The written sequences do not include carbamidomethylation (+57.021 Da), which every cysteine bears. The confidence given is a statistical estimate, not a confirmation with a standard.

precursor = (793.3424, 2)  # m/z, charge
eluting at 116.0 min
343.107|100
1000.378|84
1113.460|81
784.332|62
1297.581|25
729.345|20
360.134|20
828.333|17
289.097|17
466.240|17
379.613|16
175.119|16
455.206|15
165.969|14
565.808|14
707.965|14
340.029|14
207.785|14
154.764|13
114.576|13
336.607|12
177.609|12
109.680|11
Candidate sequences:
- QCAIIGDCSDYQR - 99%
Chemical formula: C63H100N20O24S2
Theoretical neutral mass: 1584.6661 Da
Precursor error: +2.6 ppm
Bond coverage: 7 of 12
Protein: Nesprin-1 (TRIADDRAFT_62826, B3SF03)
Location: 336-348
Stretches of unproven order: Q1-C2, G6-D7, C8-D10, Y11-Q12
Peaks accounted for: 343.107: b3-NH3, 1000.378: y8, 1113.460: y9, 784.332: p-H2O^2+, 1297.581: y11, 360.134: b3, 828.333: y6, 289.097: b2, 466.240: y3, 175.119: y1, 455.206: b4-H2O

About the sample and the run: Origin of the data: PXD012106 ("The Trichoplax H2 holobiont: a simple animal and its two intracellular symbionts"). This sample is of Trichoplax sp. H2 origin. Metaproteomics of whole Trichoplax H2 animals hosting two intracellular bacterial symbionts. Pooled samples of 10 or 30 individuals were analysed to characterise symbiont physiology. No experimental contrast between conditions is designed. Recorded for this sample: material: whole animals. Proteins were proteolysed with trypsin. Acquired on Q Exactive with HCD.